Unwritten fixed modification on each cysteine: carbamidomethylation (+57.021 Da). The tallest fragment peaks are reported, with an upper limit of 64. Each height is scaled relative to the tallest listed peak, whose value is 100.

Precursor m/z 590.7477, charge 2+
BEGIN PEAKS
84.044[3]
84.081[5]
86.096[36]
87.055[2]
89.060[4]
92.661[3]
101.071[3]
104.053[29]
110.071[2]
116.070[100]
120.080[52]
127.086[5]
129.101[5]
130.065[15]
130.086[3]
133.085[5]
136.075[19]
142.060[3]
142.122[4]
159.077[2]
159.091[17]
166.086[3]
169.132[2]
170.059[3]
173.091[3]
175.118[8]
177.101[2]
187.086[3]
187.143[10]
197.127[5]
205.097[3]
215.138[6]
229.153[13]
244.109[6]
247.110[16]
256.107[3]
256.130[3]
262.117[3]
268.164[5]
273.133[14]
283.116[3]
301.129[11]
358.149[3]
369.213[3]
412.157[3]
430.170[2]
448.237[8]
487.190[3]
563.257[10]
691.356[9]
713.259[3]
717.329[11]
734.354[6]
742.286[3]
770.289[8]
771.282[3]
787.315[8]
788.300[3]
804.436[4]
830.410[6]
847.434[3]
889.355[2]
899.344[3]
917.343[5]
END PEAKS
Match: NWGEGWGFMP [very high]
Elemental formula: C56H69N13O14S
Error: +0.1 ppm
Explained intensity: 52%
Cleavage: one end was not made by the enzyme
Marked peaks: 84.044 imm(E-H2O), 87.055 a1, 104.053 imm(M), 116.070 y1, 120.080 imm(F), 159.091 imm(W), 177.101 int(GF-CO), 205.097 int(GF), 244.109 int(WG), 247.110 y2, 273.133 a2, 283.116 b2-H2O, 301.129 b2, 358.149 b3, 430.170 int(WGEG), 487.190 b4, 713.259 b6-NH3, 770.289 b7-NH3, 787.315 b7

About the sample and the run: Sample origin: Homo sapiens. Recorded for this sample: material: saliva. Protein cleavage by trypsin. Spectra were recorded on Q Exactive using HCD fragmentation.